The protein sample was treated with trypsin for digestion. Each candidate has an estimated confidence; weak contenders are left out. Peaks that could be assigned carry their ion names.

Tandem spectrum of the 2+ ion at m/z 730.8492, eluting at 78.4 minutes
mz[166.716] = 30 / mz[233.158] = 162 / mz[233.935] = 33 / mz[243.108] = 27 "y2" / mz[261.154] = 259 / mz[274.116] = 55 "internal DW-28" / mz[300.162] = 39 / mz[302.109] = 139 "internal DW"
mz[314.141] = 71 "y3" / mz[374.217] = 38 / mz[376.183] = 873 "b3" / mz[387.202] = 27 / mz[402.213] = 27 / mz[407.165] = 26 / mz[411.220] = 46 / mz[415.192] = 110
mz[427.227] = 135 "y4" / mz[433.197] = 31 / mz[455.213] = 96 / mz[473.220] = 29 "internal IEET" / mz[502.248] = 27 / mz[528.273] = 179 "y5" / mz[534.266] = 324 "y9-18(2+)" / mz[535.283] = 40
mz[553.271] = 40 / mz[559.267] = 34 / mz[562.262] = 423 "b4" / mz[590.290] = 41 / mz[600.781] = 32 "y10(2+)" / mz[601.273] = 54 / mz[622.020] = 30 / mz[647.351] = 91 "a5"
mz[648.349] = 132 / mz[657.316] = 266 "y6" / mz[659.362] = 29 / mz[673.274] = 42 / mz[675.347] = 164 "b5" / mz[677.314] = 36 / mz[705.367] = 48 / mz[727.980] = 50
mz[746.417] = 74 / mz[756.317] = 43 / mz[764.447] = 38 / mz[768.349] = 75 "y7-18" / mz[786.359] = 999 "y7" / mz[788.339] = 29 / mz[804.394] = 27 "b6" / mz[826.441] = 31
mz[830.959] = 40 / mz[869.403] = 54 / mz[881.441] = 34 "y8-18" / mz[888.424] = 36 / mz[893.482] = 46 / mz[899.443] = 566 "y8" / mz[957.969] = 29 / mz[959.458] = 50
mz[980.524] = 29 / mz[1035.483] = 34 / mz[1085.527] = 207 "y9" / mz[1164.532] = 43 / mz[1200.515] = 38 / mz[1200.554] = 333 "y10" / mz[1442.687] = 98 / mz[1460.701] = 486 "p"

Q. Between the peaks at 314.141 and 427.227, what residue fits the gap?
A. The spacing comes out at 113.086. That corresponds to leucine or isoleucine (L/I), residue mass 113.084.

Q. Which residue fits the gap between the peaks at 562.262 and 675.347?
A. The gap comes to 113.085. The residue that fits is leucine or isoleucine (L/I), residue mass 113.084.

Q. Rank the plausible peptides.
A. FIDWIEETIASH
Match probability: 99%
Runners-up: -

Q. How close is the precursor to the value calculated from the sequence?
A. The expected m/z is 730.8564, making the error -9.9 ppm.

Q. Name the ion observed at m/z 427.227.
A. m/z 427.227 is y4: the last 4 residues (IASH), charge 1+.

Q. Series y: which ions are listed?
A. y2, y3, y4, y5, y6, y7, y8, y9 and y10.

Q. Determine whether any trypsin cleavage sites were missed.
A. Missed sites: 0.